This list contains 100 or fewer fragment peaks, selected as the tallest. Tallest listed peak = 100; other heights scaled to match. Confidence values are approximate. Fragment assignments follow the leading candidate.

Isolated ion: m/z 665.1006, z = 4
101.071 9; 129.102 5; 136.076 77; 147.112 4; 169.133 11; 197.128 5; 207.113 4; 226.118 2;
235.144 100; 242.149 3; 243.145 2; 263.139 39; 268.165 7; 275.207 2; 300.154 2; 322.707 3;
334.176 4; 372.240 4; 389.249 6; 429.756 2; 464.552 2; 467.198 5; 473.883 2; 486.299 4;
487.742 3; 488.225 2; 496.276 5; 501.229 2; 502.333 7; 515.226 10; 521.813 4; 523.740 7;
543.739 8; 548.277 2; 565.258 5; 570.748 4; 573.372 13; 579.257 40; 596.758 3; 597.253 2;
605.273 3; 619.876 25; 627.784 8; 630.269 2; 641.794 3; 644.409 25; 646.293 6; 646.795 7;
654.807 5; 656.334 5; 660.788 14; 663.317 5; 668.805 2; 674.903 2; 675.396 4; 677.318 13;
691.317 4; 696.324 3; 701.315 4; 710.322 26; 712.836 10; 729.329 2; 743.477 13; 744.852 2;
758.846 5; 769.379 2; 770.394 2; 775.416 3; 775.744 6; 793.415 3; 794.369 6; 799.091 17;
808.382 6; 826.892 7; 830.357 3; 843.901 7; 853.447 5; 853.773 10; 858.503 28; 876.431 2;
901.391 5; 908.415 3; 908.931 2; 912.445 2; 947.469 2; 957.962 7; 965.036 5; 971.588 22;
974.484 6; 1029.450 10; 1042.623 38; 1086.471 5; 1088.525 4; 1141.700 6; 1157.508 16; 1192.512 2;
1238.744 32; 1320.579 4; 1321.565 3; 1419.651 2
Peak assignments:
- y(1), 147.112
- y(2), 275.207
- y(3), 389.249
- y(4), 502.333
- y(5), 573.372
- y(6), 644.409
- y(6)++, 322.707
- y(7), 743.477
- y(7)++, 372.240
- y(8), 858.503
- y(8)++, 429.756
- y(9), 971.588
- y(9)++, 486.299
- y(10), 1042.623
- y(10)++, 521.813
- y(11), 1141.700
- y(12), 1238.744
- y(12)++, 619.876
- y(18)++, 965.036
- y(23)+++, 799.091
- y(24)+++, 853.447
- b(2), 263.139
- b(3), 334.176
- b(7), 729.329
- b(12)++, 646.293
- b(13), 1419.651
- b(13)++, 710.322
- b(13)+++, 473.883
- b(14)++, 758.846
- b(15)++, 808.382
- b(16)++, 843.901
- b(18)++, 957.962
- y(1)-H2O, 129.102
- y(13)-H2O++, 674.903
- y(13)-NH3++, 675.396
- b(13)-H2O++, 701.315
- a(2), 235.144
- internal PV-CO, 169.133
- internal PV, 197.128
- internal QP, 226.118
- internal VAA, 242.149
- internal NK, 243.145
- internal PVA, 268.165
- internal ALD, 300.154
- internal PVALD, 496.276
- internal PHEAQQ, 691.317
- immonium Q, 101.071
- immonium Y, 136.076
- b(12)++ 13C, 646.795
Match: VYAGSNHPHEAQQPVALDVAALNKK
Estimated confidence: 99%
Modifications: none
Formula: C117H185N35O36
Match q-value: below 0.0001
Source protein: Large ribosomal subunit protein uL13 (rplM, Q1MIP2)
Location: 125-149
Precursor neutral mass: 2656.373 Da
Order not fixed by the main ion series: G4-H7, P8-Q12

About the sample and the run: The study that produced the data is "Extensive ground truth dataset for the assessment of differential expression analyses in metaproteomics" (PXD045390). Enzyme: trypsin. For these measurements the instrument was Orbitrap Exploris 480 and fragmentation was done by HCD.